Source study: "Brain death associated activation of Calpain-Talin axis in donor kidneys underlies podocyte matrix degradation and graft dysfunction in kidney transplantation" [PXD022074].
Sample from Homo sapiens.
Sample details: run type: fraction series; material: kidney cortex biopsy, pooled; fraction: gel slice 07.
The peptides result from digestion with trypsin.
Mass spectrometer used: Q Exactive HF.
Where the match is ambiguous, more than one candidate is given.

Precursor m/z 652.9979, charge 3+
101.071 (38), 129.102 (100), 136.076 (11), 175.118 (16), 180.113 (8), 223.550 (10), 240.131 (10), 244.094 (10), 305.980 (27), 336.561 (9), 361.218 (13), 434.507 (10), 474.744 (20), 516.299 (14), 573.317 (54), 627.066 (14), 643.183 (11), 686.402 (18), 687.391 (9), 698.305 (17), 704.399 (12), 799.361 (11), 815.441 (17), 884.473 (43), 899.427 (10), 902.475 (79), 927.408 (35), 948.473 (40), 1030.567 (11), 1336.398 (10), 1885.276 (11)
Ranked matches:
1. ERPDAETQKSELGPLMR | near certain
Mods: none; Intensity explained: 51%; Bonds covered: 9 of 16; From protein: Ubiquitin carboxyl-terminal hydrolase 4 (USP4, Q13107); Order not shown by the fragments: E1-E6, P14-M16
Peak assignments:
101.071 → immonium Q
175.118 → y1
516.299 → y4
573.317 → y5
686.402 → y6
698.305 → b6
799.361 → b7
815.441 → y7
884.473 → y8-H2O
902.475 → y8
927.408 → b8
1030.567 → y9